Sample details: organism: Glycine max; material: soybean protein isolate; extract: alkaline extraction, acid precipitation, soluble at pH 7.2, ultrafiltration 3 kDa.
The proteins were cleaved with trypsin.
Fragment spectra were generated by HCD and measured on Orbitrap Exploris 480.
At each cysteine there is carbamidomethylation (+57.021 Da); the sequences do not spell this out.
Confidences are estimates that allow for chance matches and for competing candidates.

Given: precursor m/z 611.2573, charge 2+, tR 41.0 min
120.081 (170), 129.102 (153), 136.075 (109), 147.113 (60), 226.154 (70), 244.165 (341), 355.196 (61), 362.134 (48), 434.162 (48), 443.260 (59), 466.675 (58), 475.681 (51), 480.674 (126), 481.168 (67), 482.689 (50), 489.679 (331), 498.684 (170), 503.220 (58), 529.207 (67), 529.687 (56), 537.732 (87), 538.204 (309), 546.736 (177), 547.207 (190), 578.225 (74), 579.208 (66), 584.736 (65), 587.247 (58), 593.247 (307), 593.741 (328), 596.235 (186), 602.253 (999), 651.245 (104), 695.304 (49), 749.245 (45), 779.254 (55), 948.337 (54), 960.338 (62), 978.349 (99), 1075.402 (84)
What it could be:
  ESYFVDAQPK with a calcium ion in place of two protons (+37.947 Da) (unlocalised) | 0.90
Fragment matches:
120.081 170 imm. F
129.102 153 y1-H2O
136.075 109 imm. Y
147.113 60 y1
226.154 70 y2-H2O
244.165 341 y2
355.196 61 y3-NH3
362.134 48 b3-H2O
434.162 48 n/a
443.260 59 y4
466.675 58 n/a
475.681 51 n/a
480.674 126 n/a
481.168 67 n/a
482.689 50 n/a
489.679 331 n/a
498.684 170 n/a
503.220 58 y8^2
529.207 67 n/a
529.687 56 n/a
537.732 87 y9-H2O^2
538.204 309 n/a
546.736 177 y9^2
547.207 190 n/a
578.225 74 y5-H2O
579.208 66 y5-NH3
584.736 65 n/a
587.247 58 n/a
593.247 307 n/a
593.741 328 n/a
596.235 186 y5
602.253 999 precursor-H2O^2
651.245 104 n/a
695.304 49 y6
749.245 45 n/a
779.254 55 b6
948.337 54 n/a
960.338 62 b8-H2O
978.349 99 b8
1075.402 84 b9